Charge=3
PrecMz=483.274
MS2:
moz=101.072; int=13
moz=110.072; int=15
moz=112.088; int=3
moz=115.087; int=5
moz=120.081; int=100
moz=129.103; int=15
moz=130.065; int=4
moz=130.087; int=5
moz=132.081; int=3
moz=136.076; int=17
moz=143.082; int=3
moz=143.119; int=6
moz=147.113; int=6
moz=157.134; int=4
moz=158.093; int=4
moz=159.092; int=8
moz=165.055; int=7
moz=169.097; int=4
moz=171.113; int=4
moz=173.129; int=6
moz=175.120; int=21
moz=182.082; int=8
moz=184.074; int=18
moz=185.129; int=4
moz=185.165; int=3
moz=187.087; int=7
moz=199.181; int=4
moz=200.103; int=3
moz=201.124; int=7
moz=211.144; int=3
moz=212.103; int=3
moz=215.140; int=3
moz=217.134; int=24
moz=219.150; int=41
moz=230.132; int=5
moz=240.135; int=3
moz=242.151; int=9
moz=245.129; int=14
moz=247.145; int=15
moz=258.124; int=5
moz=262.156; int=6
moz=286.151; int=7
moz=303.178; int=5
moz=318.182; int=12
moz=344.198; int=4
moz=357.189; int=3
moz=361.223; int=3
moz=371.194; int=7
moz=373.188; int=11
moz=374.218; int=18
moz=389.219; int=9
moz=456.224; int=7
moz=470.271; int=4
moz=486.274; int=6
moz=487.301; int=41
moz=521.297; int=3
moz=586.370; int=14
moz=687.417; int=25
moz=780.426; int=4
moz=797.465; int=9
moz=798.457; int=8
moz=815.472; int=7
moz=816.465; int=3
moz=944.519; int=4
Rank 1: FVAAPFQTVLAQR
Certainty: 0.99
Mods: none | Formula: C68H106N18O17 | Calculated monoisotopic mass: 1446.7983 Da | Backbone bonds with an ion: 11 of 12 | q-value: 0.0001 | Taxon: Neurospora crassa | Residues whose order the peaks leave open: F1-V2
Labelled peaks:
ion	m/z
Q immonium	101.07
R-17 immonium	112.09
internal AA-28	115.09
F immonium	120.08
internal AA	143.08
internal VA-28	143.12
internal LA-28	157.13
y1-17	158.09
internal AP	169.10
internal VA	171.11
internal TV-28	173.13
y1	175.12
internal LA	185.13
internal AQ	200.10
internal TV	201.12
internal PF-28	217.13
a2	219.15
internal AAP	240.14
internal VAA	242.15
internal PF	245.13
b2	247.15
y2-17	286.15
y2	303.18
b3	318.18
y3-17	357.19
a4	361.22
internal PFQ	373.19
y3	374.22
b4	389.22
y4-17	470.27
b5	486.27
y4	487.30
y9-18^2+	521.30
y5	586.37
y6	687.42
y7-18	797.47
y7-17	798.46
y7	815.47

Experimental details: Organism of origin: Neurospora crassa. Recorded for this sample: strain: FGSC 2489; genotype: wild type; medium: Vogel's salts, pre-grown on 2% sucrose; treatment: D-xylose; dose: 2 mM; time: 2 minute. Proteins were proteolysed with trypsin. Note that the instrument was Q Exactive.